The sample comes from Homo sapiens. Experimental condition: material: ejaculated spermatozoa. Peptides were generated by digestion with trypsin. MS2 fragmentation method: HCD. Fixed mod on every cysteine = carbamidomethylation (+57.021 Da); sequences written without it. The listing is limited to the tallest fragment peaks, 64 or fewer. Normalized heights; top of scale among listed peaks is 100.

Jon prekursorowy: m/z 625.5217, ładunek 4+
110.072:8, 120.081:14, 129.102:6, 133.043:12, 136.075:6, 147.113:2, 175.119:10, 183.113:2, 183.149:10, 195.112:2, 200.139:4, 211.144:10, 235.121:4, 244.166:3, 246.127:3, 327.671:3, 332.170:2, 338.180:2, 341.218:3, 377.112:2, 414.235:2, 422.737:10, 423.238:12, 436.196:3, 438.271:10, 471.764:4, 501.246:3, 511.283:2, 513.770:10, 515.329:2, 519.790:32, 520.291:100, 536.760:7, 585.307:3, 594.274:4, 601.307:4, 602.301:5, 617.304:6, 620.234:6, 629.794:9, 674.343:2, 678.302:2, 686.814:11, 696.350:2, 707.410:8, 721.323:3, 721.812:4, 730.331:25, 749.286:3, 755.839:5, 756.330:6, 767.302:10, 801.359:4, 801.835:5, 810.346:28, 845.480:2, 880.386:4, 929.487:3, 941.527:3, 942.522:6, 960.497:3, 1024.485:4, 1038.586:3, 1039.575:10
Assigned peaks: 175.12 = y1 +R; 338.18 = y2 +Y; 501.25 = y3 +Y; 536.76 = y8++; 594.27 = y9++ +D; 629.79 = y10++ +A; 686.81 = y11++ +N; 730.33 = y12++ +S; 810.35 = y13++ +C; 620.23 = b5; 767.30 = b6 +F; 880.39 = b7 +L; 678.30 = y11-NH3++; 721.32 = y12-H2O++; 721.81 = y12-NH3++; 801.84 = y13-NH3++; 749.29 = b6-H2O; 377.11 = int. CTD; 120.08 = imm F; 133.04 = imm C(cam); 136.08 = imm Y
Rank 1: DKCTDFLCSNADRDQATYYR - very strong, 99%
Modified residues: only the fixed ones; Formula: C103H155N31O38S2; Theoretical neutral mass: 2498.0591 Da; Share of listed intensity explained: 34%; From protein: GLIPR1-like protein 2 (GLIPR1L2, Q4G1C9); Observed mass: 2498.058 Da; Residues the ladder does not order: D1-D5, R13-T17